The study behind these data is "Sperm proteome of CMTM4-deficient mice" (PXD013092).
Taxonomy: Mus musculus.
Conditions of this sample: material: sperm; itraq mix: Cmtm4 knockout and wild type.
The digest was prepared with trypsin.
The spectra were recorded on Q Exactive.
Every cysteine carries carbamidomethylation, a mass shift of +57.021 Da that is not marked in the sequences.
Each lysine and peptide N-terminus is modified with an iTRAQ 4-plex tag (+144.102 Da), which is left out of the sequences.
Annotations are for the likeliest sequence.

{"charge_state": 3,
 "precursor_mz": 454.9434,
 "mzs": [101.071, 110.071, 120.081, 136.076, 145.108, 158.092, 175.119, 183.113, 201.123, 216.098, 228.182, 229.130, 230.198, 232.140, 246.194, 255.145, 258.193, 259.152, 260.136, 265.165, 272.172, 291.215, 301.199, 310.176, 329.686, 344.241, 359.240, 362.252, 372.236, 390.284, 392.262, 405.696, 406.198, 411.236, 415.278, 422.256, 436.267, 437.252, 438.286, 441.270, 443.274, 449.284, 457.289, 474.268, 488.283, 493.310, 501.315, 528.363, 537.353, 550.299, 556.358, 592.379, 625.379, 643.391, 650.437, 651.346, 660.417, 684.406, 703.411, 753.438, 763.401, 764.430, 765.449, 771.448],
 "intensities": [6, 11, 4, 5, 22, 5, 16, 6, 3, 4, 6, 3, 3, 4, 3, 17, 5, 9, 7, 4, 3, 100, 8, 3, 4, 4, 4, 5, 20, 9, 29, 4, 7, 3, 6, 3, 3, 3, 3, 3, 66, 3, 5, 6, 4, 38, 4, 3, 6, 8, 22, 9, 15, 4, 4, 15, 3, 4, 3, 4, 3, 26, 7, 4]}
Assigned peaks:
291.215	y1 +K
392.262	y2 +T
493.310	y3 +T
592.379	y4 +V
259.152	b1 +N
372.236	b2 +L
443.274	b3 +A
556.358	b4 +I
643.391	b5 +S
771.448	b6 +Q
703.411	y5-NH3
625.379	b5-H2O
753.438	b6-H2O
344.241	a2
415.278	a3
528.363	a4
183.113	internal IS-H2O
201.123	internal IS
216.098	internal SQ
101.071	Q immonium
145.108	tag ion
Possible sequences:
1. NLAISQVTTK	0.99
Modifications: only the fixed ones
Molecular formula: C54[13C]6H107N15[15N]2O18
Monoisotopic mass: 1361.8122 Da
Mass error: -2.8 ppm
Backbone bonds with an ion: 9 of 9
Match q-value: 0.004
Protein: Beta-1,4 N-acetylgalactosaminyltransferase 2 (B4galnt2, Q09199)
Protein positions: 329-338
Protein's organism: Mus musculus